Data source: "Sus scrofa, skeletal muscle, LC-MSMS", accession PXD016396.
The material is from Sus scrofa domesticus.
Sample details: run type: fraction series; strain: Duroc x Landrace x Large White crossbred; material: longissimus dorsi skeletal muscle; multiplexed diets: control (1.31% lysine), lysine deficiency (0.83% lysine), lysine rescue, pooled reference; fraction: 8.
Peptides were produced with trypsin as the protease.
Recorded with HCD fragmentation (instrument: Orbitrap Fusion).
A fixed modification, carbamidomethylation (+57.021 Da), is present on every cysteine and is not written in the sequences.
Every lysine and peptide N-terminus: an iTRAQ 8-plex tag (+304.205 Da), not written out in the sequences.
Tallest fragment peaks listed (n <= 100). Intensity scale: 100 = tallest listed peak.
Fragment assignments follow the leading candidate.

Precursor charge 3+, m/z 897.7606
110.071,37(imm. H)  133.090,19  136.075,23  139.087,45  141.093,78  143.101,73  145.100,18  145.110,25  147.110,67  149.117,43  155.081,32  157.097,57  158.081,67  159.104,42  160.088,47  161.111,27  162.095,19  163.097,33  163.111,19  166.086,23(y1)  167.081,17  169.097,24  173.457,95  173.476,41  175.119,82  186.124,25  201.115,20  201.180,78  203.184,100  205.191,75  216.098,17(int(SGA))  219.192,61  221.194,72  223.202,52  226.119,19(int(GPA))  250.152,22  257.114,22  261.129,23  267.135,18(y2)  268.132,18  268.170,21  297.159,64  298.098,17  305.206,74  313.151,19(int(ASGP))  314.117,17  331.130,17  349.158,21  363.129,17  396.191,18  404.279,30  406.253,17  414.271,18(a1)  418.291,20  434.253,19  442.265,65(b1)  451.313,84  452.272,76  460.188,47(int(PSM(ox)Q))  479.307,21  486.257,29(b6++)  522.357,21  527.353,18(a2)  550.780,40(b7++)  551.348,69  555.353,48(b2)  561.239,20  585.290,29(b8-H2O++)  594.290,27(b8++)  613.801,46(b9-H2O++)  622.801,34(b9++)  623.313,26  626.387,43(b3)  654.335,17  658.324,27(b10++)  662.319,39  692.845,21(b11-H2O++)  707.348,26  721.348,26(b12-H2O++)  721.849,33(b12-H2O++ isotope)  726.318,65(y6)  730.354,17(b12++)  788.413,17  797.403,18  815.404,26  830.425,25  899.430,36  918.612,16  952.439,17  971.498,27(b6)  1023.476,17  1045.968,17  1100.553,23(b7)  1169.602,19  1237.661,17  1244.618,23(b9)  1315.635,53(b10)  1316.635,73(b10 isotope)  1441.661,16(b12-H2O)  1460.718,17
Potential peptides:
  HLASEEESGASGPAQPLPSM(ox)QTF (confidence 65%)
  HLASEEESGASGPAQPLP(ox)SMQTF (confidence 25%)
Precursor neutral mass: 2690.260 Da